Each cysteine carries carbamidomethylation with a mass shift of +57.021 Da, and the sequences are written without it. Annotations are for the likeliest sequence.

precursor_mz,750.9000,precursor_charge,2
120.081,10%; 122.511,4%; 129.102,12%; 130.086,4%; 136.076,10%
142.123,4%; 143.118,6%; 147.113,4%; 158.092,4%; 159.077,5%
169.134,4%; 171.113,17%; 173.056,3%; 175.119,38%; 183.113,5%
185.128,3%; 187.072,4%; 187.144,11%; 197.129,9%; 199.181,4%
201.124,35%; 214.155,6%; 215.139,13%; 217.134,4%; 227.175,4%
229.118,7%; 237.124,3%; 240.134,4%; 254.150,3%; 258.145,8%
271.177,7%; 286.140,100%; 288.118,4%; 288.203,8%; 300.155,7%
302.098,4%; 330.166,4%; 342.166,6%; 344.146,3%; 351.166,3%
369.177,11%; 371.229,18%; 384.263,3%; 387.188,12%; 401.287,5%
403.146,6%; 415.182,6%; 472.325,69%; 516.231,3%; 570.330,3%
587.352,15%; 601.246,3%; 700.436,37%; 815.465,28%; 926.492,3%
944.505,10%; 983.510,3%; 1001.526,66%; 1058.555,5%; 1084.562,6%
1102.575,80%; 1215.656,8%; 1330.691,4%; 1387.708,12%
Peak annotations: 175.119: y1 +R | 288.203: y2 +L | 401.287: y3 +L | 472.325: y4 +A | 587.352: y5 +D | 700.436: y6 +I | 815.465: y7 +D | 944.505: y8 +E | 1001.526: y9 +G | 1102.575: y10 +T | 1215.656: y11 +I | 1330.691: y12 +D | 1387.708: y13 +G | 171.113: b2 +IG | 286.140: b3 +D | 158.092: y1-NH3 | 271.177: y2-NH3 | 384.263: y3-NH3 | 570.330: y5-NH3 | 926.492: y8-H2O | 983.510: y9-H2O | 1084.562: y10-H2O | 143.118: a2 | 258.145: a3 | 159.077: int TG | 173.056: int GD | 185.128: int AL | 187.072: int GE | 187.144: int IT-CO | 197.129: int IT-H2O | 199.181: int LL-CO | 201.124: int DI-CO | 215.139: int IT | 227.175: int LL | 229.118: int DI | 288.118: int TGE | 300.155: int IDA | 302.098: int GED | 330.166: int DIT | 344.146: int DID | 387.188: int GDIT | 403.146: int TGED | 415.182: int GEDI
Ranking:
  IGDITGEDIDALLR, probability 0.99
Modified residues: none
Molecular formula: C64H109N17O24
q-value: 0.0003
Taxon: Treponema denticola
Observed mass: 1499.785 Da

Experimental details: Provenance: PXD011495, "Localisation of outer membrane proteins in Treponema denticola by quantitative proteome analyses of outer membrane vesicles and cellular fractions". Source organism: Treponema denticola ATCC 35405. Conditions of this sample: strain: ATCC 35405. The digesting enzyme was trypsin. Measured on Q Exactive (HCD).